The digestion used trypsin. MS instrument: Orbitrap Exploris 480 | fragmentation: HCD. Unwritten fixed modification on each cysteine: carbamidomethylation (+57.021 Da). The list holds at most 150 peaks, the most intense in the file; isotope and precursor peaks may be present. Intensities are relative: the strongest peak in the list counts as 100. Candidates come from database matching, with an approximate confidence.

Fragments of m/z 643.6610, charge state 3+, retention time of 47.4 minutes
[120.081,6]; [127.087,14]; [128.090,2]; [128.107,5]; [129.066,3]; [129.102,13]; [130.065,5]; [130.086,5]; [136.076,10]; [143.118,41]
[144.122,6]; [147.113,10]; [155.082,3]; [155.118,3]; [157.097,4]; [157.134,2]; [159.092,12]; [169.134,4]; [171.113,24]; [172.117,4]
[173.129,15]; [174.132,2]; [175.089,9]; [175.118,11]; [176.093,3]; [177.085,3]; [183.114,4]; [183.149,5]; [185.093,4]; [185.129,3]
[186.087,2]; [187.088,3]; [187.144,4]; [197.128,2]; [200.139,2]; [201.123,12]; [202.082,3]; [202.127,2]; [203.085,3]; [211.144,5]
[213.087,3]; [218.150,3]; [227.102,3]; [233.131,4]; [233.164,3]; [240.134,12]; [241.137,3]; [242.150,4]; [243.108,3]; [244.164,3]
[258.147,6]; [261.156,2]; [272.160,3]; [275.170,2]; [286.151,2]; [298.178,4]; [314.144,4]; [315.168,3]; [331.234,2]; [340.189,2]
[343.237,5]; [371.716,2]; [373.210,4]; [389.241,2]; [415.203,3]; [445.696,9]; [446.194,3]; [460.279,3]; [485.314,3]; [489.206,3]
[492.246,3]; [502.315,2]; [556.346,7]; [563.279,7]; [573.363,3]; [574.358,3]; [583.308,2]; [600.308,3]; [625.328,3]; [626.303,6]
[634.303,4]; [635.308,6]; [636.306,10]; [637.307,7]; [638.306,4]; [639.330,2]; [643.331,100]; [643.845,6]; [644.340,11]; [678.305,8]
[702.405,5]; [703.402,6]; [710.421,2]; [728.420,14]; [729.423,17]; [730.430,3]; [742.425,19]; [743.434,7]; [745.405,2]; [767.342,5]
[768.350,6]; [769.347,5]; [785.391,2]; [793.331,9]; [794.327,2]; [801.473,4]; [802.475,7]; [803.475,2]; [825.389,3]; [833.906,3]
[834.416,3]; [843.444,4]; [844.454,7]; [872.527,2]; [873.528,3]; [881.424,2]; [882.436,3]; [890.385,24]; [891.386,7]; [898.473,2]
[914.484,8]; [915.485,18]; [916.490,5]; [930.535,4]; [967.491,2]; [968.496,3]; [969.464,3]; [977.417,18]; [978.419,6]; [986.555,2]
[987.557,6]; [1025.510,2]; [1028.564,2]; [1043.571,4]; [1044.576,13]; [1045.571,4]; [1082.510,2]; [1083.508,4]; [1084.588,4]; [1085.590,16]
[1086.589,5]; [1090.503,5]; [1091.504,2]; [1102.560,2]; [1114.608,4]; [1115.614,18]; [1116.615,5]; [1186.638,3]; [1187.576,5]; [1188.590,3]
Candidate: KTAAIAWPLSPDDATSER (prob. 99%)
PTMs: none
Molecular formula: C84H133N23O29
Mass error: -1.4 ppm
Neutral mass: 1927.961 Da
Residues whose order the peaks leave open: K1-I5, T15-E17
Peak identities: 159.092 -> immonium W | 175.118 -> y1 | 286.151 -> y2-H2O | 298.178 -> int. PLS | 371.716 -> b7 2+ | 445.696 -> y8 2+ | 446.194 -> y8 2+ isotope | 485.314 -> b5 | 489.206 -> y9 2+ | 492.246 -> y4 | 556.346 -> b6 | 563.279 -> y5 | 678.305 -> y6 | 742.425 -> b7 | 743.434 -> b7 isotope | 793.331 -> y7 | 794.327 -> y7 isotope | 890.385 -> y8 | 891.386 -> y8 isotope | 977.417 -> y9 | 978.419 -> y9 isotope | 1090.503 -> y10 | 1091.504 -> y10 isotope
Apparently also in the isolation window: AVAGGGAVEIEIAK, charge 2, m/z 642.86; its peaks: 147.113 -> y1 | 171.113 -> b2 | 218.150 -> y2 | 242.150 -> b3 | 331.234 -> y3 | 460.279 -> y4 | 573.363 -> y5 | 702.405 -> y6 | 801.473 -> y7 | 986.555 -> y10 | 1043.571 -> y11 | 1114.608 -> y12